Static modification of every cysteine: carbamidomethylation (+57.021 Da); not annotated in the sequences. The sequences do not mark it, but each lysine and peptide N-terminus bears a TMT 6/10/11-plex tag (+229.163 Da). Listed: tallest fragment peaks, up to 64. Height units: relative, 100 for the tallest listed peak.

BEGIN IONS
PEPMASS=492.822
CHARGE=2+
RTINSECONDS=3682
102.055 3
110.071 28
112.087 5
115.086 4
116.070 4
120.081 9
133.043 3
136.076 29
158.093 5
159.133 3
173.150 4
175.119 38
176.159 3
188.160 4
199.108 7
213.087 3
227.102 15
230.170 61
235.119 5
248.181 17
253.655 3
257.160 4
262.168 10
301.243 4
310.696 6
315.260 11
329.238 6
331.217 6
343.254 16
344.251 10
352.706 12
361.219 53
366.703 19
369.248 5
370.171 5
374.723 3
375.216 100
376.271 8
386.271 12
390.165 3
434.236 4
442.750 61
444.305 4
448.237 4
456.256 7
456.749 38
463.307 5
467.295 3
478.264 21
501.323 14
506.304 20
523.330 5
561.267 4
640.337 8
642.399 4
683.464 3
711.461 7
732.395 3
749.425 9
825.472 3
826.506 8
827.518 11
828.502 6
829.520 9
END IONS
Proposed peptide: LSAPIVR
Match confidence: uncertain
Other candidates: none found
Measured neutral mass: 983.629 Da
Fragment assignments:
112.087  immonium R-NH3
158.093  y1-NH3
175.119  y1
230.170  intact tag
257.160  y2-NH3
315.260  a1
343.254  b1
467.295  y4-NH3
501.323  b3
642.399  y6
683.464  a5
711.461  b5

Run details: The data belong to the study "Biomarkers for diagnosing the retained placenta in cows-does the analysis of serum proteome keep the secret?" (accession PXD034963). The material is from Bos taurus. Conditions of this sample: material: serum; time: 12-24 h after calving; mixed groups: retained placenta and physiologic puerperium samples plus pooled internal standard. Proteolysis: trypsin. Spectra from Q Exactive.